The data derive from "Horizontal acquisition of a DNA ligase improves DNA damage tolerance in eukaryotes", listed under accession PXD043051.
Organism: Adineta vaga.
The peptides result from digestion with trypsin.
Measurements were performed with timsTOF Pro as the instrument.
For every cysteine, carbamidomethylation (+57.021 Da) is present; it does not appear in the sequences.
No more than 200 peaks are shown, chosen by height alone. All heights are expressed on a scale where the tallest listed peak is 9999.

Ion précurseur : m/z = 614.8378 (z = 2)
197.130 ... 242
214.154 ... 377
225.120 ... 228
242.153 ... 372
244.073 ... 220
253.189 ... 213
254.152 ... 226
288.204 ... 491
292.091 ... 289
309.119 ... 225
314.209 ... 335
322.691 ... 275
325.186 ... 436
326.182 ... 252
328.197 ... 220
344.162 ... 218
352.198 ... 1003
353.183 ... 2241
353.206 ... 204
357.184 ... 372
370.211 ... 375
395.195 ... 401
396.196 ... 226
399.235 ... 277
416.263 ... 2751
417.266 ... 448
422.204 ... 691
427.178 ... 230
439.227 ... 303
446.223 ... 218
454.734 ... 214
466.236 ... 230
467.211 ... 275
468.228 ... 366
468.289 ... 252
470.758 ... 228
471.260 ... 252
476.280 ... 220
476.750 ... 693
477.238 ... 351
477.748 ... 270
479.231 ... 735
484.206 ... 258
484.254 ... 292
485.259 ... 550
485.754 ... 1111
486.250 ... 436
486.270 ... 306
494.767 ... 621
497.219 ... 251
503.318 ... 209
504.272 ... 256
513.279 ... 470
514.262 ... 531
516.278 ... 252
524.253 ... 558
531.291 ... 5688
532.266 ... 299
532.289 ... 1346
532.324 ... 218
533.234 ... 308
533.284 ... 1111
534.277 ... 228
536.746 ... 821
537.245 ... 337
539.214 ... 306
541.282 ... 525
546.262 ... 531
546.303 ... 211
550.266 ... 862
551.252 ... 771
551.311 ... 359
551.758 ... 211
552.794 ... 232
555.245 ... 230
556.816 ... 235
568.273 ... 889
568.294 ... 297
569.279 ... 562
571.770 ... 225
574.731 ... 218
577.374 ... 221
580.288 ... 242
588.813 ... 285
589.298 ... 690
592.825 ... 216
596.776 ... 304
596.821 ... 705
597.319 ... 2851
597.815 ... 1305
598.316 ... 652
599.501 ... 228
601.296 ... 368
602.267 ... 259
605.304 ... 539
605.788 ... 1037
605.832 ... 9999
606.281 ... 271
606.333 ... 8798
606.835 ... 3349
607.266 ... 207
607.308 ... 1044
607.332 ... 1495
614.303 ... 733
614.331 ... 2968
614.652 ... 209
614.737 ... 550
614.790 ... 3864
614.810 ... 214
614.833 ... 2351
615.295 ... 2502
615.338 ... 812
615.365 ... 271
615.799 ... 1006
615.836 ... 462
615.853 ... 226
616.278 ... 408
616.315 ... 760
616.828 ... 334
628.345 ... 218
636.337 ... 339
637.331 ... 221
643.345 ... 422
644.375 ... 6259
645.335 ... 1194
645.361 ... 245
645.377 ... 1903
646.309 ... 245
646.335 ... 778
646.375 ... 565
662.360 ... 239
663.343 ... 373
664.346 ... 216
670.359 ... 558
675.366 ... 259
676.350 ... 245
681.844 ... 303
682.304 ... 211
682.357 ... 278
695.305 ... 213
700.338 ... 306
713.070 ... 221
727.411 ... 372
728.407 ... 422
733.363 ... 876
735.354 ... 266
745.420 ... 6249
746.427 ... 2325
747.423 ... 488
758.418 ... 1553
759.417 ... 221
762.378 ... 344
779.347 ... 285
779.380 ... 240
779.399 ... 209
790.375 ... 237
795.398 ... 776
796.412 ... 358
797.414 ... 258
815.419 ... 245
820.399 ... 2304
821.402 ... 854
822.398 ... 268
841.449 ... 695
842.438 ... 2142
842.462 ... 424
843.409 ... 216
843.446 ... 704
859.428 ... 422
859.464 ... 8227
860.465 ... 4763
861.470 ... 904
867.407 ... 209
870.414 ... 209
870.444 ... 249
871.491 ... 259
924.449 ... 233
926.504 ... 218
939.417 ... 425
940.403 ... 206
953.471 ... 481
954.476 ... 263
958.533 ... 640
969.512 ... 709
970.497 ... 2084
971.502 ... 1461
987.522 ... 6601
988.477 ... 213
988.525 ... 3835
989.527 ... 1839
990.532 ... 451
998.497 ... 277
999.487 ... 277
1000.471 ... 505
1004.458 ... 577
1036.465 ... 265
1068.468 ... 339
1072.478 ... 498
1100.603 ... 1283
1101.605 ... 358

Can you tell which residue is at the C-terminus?
It is arginine (R).

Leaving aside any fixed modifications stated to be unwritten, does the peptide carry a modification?
No.

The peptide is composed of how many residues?
Its length is 10 residues.

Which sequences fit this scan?
QLQNTLDQLR [0.99]

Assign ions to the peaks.
y2 288.20, y3 416.26, y4 531.29, y5 644.38, y5++ 322.69, y6 745.42, y7 859.46, y8 987.52, y9 1100.60, b2 242.15, b3 370.21, b4 484.25, y3-NH3 399.24, y4-H2O 513.28, y4-NH3 514.26, y6-H2O 727.41, y6-NH3 728.41, y7-H2O 841.45, y7-NH3 842.44, y8-H2O 969.51, y8-NH3 970.50, y8-H2O++ 485.26, y8-NH3++ 485.75, b2-NH3 225.12, b3-H2O 352.20, b3-NH3 353.18, b4-H2O 466.24, b5-NH3 568.27, b7-H2O 795.40, b8-NH3 924.45, a2 214.15, prec-H2O++ 605.83, prec++ 614.83, y3 13C 417.27, y4 13C 532.29, b5-NH3 13C 569.28, prec-H2O++ 13C 606.33, prec-H2O++ 13C2 606.84, prec-H2O++ 13C3 607.33, prec++ 13C 615.34, prec++ 13C2 615.84, y5 13C 645.38, y5 13C2 646.38, y6 13C 746.43, y6 13C2 747.42, y7-NH3 13C 843.45, y7 13C 860.47, y7 13C2 861.47, y8-NH3 13C 971.50, y8 13C 988.53, y8 13C2 989.53, y8 13C3 990.53, y9 13C 1101.61

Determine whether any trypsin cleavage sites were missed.
Zero missed sites.

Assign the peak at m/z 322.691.
That peak, m/z 322.691, is y5++: the last 5 residues (LDQLR), charge 2+.

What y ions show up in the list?
y2, y3, y4, y5, y6, y7, y8 and y9.

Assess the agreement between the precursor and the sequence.
Calculated m/z 614.8359 implies an error of +3.2 ppm.